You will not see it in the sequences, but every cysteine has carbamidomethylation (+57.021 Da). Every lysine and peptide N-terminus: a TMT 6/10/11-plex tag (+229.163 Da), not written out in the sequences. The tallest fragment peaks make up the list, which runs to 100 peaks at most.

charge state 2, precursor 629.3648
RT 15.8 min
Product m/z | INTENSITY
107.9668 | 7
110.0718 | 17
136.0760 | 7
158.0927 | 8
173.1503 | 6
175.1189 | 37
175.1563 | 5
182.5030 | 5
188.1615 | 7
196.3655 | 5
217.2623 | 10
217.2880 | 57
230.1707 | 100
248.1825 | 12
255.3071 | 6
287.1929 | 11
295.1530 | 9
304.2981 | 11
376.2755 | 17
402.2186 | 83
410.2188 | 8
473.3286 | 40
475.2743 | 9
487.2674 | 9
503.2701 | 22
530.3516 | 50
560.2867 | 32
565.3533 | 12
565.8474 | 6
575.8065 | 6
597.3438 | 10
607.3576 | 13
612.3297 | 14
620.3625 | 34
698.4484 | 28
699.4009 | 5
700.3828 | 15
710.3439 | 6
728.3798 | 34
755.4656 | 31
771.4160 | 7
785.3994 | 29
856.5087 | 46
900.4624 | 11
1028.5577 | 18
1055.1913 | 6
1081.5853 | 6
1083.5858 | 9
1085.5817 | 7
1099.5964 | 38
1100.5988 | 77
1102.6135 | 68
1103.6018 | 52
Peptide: GDTGPAGPK (confidence 0.99)
Chemical formula: C49[13C]8H94N12[15N]2O17; Theoretical neutral mass: 1256.7130 Da; Mass error: +1.6 ppm; Bond coverage: 7 of 8; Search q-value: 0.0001; From protein: Collagen alpha-1(I) chain (Col1a1, P02454); Position in protein: 267-275; Measured neutral mass: 1256.715 Da
Annotated peaks:
ion	m/z
cleaved tag	230.1707
b1	287.1929
y1	376.2755
b2	402.2186
y2	473.3286
a3	475.2743
b3	503.2701
y3	530.3516
b4	560.2867
parent-18^2	620.3625
y5	698.4484
a6	700.3828
b6	728.3798
y6	755.4656
b7	785.3994
y7	856.5087

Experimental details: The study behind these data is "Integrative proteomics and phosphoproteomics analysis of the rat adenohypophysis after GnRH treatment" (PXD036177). The specimen is from Rattus norvegicus. Recorded for this sample: material: adenohypophysis; multiplexed conditions: negative control and GnRH (gonadorelin) treated. The sample was digested using trypsin. For these measurements the instrument was Q Exactive HF and fragmentation was done by HCD.